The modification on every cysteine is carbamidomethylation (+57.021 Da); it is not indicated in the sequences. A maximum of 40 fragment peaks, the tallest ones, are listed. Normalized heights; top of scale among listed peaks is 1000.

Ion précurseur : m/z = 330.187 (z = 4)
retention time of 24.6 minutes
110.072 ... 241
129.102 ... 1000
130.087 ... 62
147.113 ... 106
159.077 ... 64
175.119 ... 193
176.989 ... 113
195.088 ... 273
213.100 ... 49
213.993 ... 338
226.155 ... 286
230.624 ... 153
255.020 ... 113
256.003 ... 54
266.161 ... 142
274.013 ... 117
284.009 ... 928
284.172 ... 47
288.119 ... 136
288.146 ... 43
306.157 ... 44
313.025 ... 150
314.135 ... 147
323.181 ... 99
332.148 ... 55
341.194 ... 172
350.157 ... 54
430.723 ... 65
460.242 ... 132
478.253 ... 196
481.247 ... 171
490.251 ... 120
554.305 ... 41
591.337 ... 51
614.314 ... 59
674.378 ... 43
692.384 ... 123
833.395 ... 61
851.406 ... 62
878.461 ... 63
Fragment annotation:
* 147.113 = y1
* 284.172 = y2
* 341.194 = y3
* 478.253 = y4
* 591.337 = y5
* 692.384 = y6
* 490.251 = y9(2+)
* 554.305 = y10(2+)
* 129.102 = y1-18
* 130.087 = y1-17
* 266.161 = y2-18
* 323.181 = y3-18
* 460.242 = y4-18
* 674.378 = y6-18
* 430.723 = y8-18(2+)
* 481.247 = y9-18(2+)
* 288.119 = internal TGE
* 332.148 = internal HGH
* 614.314 = internal PKTGET
* 110.072 = H immonium
Best candidate: LPKTGETIHGHK (firm)
Calculated monoisotopic mass: 1316.7201 Da
Matched intensity: 48%
Cleavages seen: 8 of 11
Measured neutral mass: 1316.719 Da

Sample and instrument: The biological material was derived from Homo sapiens. The digestion used trypsin. Fragmentation method: HCD.